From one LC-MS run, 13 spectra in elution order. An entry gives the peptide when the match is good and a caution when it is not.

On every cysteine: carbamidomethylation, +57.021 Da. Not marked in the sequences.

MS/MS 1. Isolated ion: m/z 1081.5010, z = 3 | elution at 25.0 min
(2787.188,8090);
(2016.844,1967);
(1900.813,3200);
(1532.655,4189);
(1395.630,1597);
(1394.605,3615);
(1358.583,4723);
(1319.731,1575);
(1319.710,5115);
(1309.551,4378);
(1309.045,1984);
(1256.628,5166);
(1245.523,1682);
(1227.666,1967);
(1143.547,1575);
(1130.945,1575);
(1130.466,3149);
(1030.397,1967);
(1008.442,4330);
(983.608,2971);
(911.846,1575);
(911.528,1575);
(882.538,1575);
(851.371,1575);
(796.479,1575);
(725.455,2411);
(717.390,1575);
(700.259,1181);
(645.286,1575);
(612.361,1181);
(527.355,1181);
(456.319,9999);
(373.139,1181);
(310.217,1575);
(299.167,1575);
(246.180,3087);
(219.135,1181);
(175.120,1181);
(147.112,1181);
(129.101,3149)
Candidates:
* [Acetyl]-ASSDTERREEEEAPAAEDEDTGAQVAPIVK | 90%
Annotated peaks: 147.112 (y1), 246.180 (y2), 456.319 (y4), 527.355 (y5), 882.538 (y9), 1227.666 (y12), 1532.655 (b13), 1900.813 (b17), 1008.442 (b18^2+), 1130.466 (b20^2+), 1309.045 (b24^2+), 1358.583 (b25^2+), 2787.188 (b26), 129.101 (y1-H2O), 1309.551 (b24^2+ 13C)

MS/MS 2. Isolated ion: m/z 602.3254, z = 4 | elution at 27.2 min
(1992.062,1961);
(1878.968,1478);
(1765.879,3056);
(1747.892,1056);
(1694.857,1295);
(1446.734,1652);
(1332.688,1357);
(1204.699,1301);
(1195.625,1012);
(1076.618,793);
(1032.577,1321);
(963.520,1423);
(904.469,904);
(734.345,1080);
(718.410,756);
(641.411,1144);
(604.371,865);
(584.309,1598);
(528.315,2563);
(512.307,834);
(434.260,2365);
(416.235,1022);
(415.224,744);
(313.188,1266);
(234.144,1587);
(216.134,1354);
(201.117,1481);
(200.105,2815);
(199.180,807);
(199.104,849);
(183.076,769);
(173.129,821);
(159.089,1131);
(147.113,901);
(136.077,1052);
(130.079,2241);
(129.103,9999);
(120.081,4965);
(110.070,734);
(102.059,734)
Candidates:
* SKAQLIATFNHYKDANGISISK | 99%
Annotated peaks: 147.113 (y1), 234.144 (y2), 434.260 (y4), 604.371 (y6), 718.410 (y7), 904.469 (y9), 1032.577 (y10), 1195.625 (y11), 1332.688 (y12), 1446.734 (y13), 1694.857 (y15), 1765.879 (y16), 1878.968 (y17), 1992.062 (y18), 216.134 (b2), 415.224 (b4), 528.315 (b5), 641.411 (b6), 129.103 (y1-H2O), 1747.892 (y16-H2O), 200.105 (internal AQ), 313.188 (internal AQL), 110.070 (Imm-H), 120.081 (Imm-F), 136.077 (Imm-Y)

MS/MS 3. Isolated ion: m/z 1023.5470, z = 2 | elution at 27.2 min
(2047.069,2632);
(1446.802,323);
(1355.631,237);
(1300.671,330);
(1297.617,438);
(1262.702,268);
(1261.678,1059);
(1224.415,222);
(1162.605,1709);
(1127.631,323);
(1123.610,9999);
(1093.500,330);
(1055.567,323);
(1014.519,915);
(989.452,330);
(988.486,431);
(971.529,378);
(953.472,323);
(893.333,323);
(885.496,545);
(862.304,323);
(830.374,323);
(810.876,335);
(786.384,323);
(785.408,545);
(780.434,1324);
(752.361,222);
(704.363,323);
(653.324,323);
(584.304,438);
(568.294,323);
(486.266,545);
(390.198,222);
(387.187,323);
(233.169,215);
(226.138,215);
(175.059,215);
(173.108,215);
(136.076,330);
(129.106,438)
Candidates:
* GSGGKVDALVSGIGTGGTVTGAGK | 60%
* anything else | 40%
Annotated peaks: 1162.605 (y14), 1261.678 (y15), 486.266 (b6), 785.408 (b9), 971.529 (b11), 885.496 (y20-H2O^2+), 1123.610 (b13-H2O)

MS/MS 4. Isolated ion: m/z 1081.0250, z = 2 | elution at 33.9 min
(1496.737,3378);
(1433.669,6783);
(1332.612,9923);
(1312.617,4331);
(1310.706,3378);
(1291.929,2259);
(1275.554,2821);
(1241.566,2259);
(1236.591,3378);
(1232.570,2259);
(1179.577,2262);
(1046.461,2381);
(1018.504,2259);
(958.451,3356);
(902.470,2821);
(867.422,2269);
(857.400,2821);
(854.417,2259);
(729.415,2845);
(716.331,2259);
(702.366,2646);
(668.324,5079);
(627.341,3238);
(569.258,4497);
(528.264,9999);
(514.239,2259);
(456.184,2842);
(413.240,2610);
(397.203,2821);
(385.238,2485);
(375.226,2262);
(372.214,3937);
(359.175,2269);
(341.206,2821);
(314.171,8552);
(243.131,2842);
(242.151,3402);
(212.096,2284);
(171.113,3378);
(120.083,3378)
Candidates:
* LEAVDVTTGEEDEDAVLDLK | 90%
Annotated peaks: 375.226 (y3), 902.470 (y8), 1332.612 (y12), 1433.669 (y13), 243.131 (b2), 314.171 (b3), 413.240 (b4), 528.264 (b5), 627.341 (b6), 1241.566 (b12-H2O)

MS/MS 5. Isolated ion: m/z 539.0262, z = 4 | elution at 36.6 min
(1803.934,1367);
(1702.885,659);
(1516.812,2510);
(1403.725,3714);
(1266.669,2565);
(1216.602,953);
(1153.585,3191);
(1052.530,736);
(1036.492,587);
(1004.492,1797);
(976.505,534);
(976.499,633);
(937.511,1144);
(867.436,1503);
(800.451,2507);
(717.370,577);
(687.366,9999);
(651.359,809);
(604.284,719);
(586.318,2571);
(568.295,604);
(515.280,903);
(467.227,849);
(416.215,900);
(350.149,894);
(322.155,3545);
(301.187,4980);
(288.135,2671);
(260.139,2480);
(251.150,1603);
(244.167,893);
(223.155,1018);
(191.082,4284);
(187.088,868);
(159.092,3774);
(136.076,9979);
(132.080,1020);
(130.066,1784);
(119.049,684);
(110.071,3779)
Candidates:
* YWTWIHITDHITAVDGPK | 99%
Annotated peaks: 244.167 (y2), 301.187 (y3), 416.215 (y4), 515.280 (y5), 586.318 (y6), 687.366 (y7), 800.451 (y8), 937.511 (y9), 1052.530 (y10), 1153.585 (y11), 1266.669 (y12), 1403.725 (y13), 1516.812 (y14), 1702.885 (y15), 568.295 (y15^3+), 1803.934 (y16), 350.149 (b2), 322.155 (a2), 223.155 (internal IH-CO), 251.150 (internal IH), 260.139 (internal WT-CO), 288.135 (internal WT), 467.227 (internal HITD), 110.071 (Imm-H), 136.076 (Imm-Y), 159.092 (Imm-W)

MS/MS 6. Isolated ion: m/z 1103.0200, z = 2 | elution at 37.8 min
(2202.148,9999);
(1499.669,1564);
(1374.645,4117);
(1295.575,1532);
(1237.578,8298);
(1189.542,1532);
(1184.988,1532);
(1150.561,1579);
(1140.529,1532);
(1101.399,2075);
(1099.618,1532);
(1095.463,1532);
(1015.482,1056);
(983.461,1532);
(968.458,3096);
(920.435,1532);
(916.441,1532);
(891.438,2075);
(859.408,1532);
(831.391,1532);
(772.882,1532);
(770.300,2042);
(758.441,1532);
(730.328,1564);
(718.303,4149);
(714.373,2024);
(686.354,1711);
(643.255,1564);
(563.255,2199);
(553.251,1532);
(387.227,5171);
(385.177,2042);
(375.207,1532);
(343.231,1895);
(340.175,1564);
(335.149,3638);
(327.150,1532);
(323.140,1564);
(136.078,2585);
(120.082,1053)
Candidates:
* [Gln->pyro-Glu]-QFDSTVGIHPSAAEEFVTMR | 90%
Annotated peaks: 1140.529 (y10), 1237.578 (y11), 1374.645 (y12), 772.882 (y14^2+), 916.441 (y17^2+), 718.303 (b7), 831.391 (b8), 968.458 (b9), 120.082 (Imm-F)

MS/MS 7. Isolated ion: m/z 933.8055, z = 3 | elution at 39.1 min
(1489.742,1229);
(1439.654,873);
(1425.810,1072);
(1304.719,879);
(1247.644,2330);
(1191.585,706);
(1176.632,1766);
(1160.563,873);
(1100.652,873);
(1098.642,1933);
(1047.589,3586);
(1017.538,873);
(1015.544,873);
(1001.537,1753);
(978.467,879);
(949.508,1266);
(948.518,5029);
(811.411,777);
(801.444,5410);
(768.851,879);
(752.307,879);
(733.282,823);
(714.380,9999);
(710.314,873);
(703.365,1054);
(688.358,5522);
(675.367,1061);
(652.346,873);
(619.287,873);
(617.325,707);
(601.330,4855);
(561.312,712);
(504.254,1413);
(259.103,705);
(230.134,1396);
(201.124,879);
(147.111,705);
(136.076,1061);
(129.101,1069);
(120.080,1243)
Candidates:
* TM[Oxidation]DSTSLTSEKLELAEVFLSPSGNVK | 90%
Annotated peaks: 147.111 (y1), 601.330 (y6), 688.358 (y7), 801.444 (y8), 948.518 (y9), 1047.589 (y10), 1176.632 (y11), 1247.644 (y12), 752.307 (b7), 1439.654 (b13), 129.101 (y1-H2O), 1015.544 (y19-H2O^2+), 201.124 (internal SL), 259.103 (internal SGN), 120.080 (Imm-F)

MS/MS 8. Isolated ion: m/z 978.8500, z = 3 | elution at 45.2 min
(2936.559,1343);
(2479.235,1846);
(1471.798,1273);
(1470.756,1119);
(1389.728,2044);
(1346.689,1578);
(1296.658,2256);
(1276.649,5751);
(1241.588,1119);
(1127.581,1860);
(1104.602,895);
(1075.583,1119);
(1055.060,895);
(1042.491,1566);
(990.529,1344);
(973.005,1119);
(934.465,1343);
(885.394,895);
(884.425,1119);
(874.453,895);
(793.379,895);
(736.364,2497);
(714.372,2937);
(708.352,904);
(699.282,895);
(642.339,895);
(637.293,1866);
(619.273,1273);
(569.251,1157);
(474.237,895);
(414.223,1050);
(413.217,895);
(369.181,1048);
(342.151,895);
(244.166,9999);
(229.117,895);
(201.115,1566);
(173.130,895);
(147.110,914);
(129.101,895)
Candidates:
* [Gln->pyro-Glu]-QSLTSHVGPTTLAIFLSAHYAGQDLVPK | 90%
Annotated peaks: 147.110 (y1), 244.166 (y2), 990.529 (y9), 1127.581 (y10), 637.293 (b6), 736.364 (b7), 793.379 (b8), 1276.649 (b13), 1389.728 (b14), 973.005 (b19^2+), 2479.235 (b24), 1296.658 (b25^2+), 129.101 (y1-H2O), 619.273 (b6-H2O), 229.117 (internal DL)

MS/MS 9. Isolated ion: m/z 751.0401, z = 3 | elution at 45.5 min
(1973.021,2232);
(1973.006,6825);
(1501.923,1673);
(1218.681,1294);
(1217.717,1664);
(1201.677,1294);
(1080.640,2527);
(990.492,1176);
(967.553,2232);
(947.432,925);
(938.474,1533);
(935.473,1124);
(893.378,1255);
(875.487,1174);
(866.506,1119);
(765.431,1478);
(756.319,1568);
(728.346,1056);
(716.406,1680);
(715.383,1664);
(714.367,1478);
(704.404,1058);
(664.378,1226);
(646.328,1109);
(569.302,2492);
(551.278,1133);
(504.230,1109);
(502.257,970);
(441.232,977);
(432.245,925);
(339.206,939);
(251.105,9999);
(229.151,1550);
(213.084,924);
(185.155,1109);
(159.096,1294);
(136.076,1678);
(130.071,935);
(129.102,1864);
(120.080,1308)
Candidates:
* DYPDEDWLHLTALIHDLGK | 90%
Annotated peaks: 432.245 (y4), 569.302 (y5), 866.506 (y8), 967.553 (y9), 1080.640 (y10), 938.474 (y16^2+), 1973.006 (y17), 129.102 (y1-H2O), 664.378 (y6-H2O), 251.105 (a2), 213.084 (internal PD), 756.319 (internal PDEDWL), 136.076 (Imm-Y)

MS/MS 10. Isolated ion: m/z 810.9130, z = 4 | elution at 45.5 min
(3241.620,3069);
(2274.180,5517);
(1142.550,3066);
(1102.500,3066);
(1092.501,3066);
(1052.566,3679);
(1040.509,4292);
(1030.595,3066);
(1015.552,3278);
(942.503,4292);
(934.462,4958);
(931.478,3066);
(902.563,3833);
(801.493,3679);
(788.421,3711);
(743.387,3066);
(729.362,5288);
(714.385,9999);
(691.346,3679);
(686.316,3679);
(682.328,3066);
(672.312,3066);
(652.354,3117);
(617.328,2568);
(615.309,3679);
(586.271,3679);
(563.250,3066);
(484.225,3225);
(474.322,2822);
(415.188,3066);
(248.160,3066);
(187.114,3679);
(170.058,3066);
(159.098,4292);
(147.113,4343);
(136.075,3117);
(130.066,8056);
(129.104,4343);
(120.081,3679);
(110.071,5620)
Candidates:
* VRFPDNHTLEATFHPSETMQTLVDLLTK | 90%
Annotated peaks: 147.113 (y1), 248.160 (y2), 474.322 (y4), 801.493 (y7), 902.563 (y8), 1030.595 (y9), 788.421 (y14^2+), 2274.180 (y20), 729.362 (b6), 691.346 (b12^2+), 1040.509 (b18^2+), 129.104 (y1-H2O), 120.081 (b2-NH3^2+), 682.328 (b12-H2O^2+), 110.071 (Imm-H)

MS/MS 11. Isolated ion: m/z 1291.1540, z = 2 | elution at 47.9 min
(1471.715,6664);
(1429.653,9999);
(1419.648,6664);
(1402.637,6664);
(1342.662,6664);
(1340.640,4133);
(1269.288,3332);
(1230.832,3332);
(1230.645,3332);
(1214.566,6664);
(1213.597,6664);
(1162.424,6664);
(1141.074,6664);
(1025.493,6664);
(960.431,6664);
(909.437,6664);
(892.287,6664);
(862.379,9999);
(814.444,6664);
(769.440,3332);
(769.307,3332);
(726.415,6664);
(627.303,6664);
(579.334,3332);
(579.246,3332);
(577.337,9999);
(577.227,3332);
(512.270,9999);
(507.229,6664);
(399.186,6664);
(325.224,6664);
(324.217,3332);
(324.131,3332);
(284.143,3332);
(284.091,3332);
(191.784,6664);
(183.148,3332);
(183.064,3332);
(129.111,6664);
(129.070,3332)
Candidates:
* SDVPIITPSELSEADGFVFGFPTR | 90%
Annotated peaks: 1213.597 (y11), 1342.662 (y12), 1429.653 (y13), 399.186 (b4), 512.270 (b5), 726.415 (b7)

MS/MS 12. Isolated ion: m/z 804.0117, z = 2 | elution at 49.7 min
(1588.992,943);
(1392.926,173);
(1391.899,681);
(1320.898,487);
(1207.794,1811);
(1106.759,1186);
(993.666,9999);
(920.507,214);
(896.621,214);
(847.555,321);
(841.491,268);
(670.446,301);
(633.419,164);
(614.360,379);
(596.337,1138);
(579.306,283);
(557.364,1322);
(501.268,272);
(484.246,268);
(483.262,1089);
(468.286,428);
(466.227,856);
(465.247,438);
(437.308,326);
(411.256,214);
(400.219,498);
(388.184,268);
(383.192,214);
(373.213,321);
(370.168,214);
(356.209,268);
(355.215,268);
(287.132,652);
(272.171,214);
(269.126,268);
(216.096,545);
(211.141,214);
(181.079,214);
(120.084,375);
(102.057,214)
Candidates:
* QSALTIPLLLPTLVK | 99%
Annotated peaks: 557.364 (y5), 670.446 (y6), 896.621 (y8), 993.666 (y9), 1106.759 (y10), 1207.794 (y11), 1320.898 (y12), 1391.899 (y13), 216.096 (b2), 287.132 (b3), 400.219 (b4), 501.268 (b5), 614.360 (b6), 269.126 (b3-H2O), 383.192 (b4-NH3), 483.262 (b5-H2O), 484.246 (b5-NH3), 596.337 (b6-H2O), 411.256 (internal PTLV), 437.308 (internal IPLL)

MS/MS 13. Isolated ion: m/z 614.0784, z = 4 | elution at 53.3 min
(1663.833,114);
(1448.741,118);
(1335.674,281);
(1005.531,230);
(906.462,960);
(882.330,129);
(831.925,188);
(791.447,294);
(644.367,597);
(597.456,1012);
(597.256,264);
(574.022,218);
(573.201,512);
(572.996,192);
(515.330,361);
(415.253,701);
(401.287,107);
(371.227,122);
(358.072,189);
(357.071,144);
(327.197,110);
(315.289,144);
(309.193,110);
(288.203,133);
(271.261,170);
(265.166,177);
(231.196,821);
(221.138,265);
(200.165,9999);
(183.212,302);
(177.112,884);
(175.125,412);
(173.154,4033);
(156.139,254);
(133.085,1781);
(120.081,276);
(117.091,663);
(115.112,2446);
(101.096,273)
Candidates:
* DENRHDDKLVLLVDFENIIR | 90%
Annotated peaks: 288.203 (y2), 401.287 (y3), 515.330 (y4), 644.367 (y5), 791.447 (y6), 906.462 (y7), 1005.531 (y8), 882.330 (b7), 1335.674 (b11), 1448.741 (b12), 831.925 (b14^2+), 120.081 (Imm-F)

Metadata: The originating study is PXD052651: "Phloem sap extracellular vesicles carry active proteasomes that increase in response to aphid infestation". The biological material was derived from Cucumis melo var. momordica. Sample details: material: phloem sap extracellular vesicles. The proteins underwent trypsin digestion. The mass spectrometer was TripleTOF 5600.